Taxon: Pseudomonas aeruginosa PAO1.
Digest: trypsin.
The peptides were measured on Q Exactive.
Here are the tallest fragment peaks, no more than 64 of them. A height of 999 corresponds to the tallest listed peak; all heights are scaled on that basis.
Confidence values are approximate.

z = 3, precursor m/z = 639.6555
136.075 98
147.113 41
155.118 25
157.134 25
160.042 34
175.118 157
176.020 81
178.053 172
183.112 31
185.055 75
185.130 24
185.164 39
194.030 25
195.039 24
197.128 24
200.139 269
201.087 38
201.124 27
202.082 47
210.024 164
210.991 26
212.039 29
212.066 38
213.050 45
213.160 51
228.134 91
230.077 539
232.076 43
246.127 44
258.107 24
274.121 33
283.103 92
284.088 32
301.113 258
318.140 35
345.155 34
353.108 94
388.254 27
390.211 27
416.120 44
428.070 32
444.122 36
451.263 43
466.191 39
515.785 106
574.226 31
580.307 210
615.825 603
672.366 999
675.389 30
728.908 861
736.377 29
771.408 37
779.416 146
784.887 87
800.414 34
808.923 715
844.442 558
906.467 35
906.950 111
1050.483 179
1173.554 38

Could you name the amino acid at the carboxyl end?
Arginine, i.e. R.

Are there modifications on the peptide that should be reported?
Yes, namely carbamidomethylation on C4.

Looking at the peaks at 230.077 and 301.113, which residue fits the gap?
The spacing comes out at 71.036. That corresponds to alanine (A), residue mass 71.037.

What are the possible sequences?
DNAC[Carbamidomethyl]LLAEEIVTARGER
Assignment confidence: 99%
Other candidates: n/a

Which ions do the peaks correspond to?
672.366 -> y(12)²⁺; 728.908 -> y(13)²⁺; 808.923 -> y(14)²⁺; 615.825 -> y(11)²⁺; 844.442 -> y(15)²⁺; 230.077 -> b(2); 301.113 -> b(3); 580.307 -> y(10)²⁺; 175.118 -> y(1); 515.785 -> y(9)²⁺; 283.103 -> b(3)-H2O; 213.160 -> IV internal; 202.082 -> a(2); 213.050 -> b(2)-NH3; 246.127 -> C[Carbamidomethyl]L-CO internal; 232.076 -> AC[Carbamidomethyl] internal; 451.263 -> y(8)²⁺; 185.164 -> IV-CO internal; 201.087 -> AE internal; 212.066 -> b(2)-H2O; 771.408 -> y(7)-NH3; 444.122 -> b(4)-NH3; 800.414 -> y(14)-NH3²⁺; 274.121 -> C[Carbamidomethyl]L internal; 284.088 -> b(3)-NH3; 183.112 -> VT-H2O internal; 574.226 -> b(5); 201.124 -> VT internal; 157.134 -> LA-CO internal; 185.130 -> LA internal

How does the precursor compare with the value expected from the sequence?
Theory gives m/z 639.6547; the error is then +1.3 ppm.

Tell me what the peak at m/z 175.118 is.
That peak, m/z 175.118, is y(1): the last residue (R), charge 1+.

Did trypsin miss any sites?
Missed cleavage count: 1; located after R14.